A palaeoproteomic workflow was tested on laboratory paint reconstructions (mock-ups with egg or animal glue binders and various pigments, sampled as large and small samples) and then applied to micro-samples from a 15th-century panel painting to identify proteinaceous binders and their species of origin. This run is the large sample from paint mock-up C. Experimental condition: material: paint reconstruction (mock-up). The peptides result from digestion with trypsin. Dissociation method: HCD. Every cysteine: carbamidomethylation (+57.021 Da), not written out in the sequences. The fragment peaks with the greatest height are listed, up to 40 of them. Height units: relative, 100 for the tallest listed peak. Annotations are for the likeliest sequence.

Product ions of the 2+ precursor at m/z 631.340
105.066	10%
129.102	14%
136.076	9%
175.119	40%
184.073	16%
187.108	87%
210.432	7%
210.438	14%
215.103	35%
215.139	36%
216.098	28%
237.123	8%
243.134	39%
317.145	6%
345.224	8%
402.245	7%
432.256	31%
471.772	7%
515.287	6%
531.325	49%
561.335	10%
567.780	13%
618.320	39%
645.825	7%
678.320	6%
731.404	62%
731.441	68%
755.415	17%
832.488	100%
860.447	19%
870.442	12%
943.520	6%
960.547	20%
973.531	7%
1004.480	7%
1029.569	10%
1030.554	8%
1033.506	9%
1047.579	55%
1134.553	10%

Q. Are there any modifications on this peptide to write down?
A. No modifications to list.

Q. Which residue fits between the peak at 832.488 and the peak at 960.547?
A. The gap equals 128.059 and corresponds to glutamine (Q), which has a residue mass of 128.059.

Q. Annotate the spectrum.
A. y1 +R 175.119 | y3 +GI 345.224 | y4 +S 432.256 | y5 +V 531.325 | y7 +TV 731.441 | y8 +T 832.488 | y9 +Q 960.547 | y10 +S 1047.579 | b2 +DV 215.103 | y9-17 943.520 | y9-18^2 471.772 | y10-18 1029.569 | y10-17 1030.554 | y10-18^2 515.287 | a2 187.108 | int(SQ) 216.098 | int(SQT) 317.145

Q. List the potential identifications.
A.
* DVSQTTVVSGIR 0.99

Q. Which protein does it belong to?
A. Apovitellenin-1 (P02659, Gallus gallus), residues 63 to 74; the same sequence is also encoded elsewhere (other genes: 1).

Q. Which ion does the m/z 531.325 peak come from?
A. What appears at m/z 531.325 is y5, namely the last 5 residues (VSGIR), charge 1+.